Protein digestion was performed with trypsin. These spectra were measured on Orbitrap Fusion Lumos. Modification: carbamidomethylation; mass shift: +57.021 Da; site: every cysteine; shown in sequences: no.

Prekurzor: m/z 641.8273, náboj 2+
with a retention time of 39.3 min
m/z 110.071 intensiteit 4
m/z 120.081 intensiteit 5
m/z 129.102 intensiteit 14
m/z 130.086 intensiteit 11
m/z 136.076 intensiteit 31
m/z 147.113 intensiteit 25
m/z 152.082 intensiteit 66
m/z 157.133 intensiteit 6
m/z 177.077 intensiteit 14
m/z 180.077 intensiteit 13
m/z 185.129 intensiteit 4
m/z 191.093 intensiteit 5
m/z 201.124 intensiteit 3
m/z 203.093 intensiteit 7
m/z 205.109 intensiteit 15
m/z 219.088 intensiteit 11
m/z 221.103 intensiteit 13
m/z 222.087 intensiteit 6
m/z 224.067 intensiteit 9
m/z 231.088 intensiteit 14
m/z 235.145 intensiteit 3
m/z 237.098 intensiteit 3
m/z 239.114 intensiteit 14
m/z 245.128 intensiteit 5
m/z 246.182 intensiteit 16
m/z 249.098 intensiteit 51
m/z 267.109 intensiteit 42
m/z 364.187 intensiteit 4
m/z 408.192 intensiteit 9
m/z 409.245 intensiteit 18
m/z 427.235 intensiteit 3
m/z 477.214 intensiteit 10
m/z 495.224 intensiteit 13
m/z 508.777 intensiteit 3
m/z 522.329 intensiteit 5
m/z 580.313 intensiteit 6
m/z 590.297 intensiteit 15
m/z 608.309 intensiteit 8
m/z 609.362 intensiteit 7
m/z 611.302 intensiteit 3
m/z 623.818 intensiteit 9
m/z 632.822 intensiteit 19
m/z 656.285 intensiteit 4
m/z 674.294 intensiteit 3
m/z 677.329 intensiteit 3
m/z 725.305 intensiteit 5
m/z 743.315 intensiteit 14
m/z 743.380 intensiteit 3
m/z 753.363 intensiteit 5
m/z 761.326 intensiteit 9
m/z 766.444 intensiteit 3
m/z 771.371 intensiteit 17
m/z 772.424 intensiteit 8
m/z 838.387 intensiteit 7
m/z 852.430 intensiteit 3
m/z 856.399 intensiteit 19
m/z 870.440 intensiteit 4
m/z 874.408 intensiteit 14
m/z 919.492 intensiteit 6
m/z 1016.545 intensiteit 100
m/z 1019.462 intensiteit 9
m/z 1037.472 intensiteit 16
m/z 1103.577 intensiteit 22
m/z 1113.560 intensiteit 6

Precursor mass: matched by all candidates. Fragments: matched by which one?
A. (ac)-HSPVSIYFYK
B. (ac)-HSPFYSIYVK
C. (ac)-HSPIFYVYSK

B fits best. The matched b and y ions number 7 for A, 16 for B and 7 for C.

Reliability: 0.85
Annotated peaks: immonium H 110.071, immonium F 120.081, y(1)-H2O 129.102, y(1)-NH3 130.086, immonium Y 136.076, y(1) 147.113, a(1) 152.082, b(1) 180.077, int(SI) 201.124, a(2) 239.114, int(PF) 245.128, y(2) 246.182, b(2)-H2O 249.098, b(2) 267.109, int(YSI) 364.187, int(PFY) 408.192, y(3) 409.245, int(SPFY) 495.224, y(8)++ 508.777, y(4) 522.329, int(PFYSI) 608.309, y(5) 609.362, precursor-H2O++ 632.822, b(5)-H2O 656.285, b(5) 674.294, b(6)-H2O 743.315, b(6) 761.326, int(PFYSIY) 771.371, y(6) 772.424, b(7)-H2O 856.399, b(7) 874.408, y(7) 919.492, y(8) 1016.545, b(8)-H2O 1019.462, b(8) 1037.472, y(9) 1103.577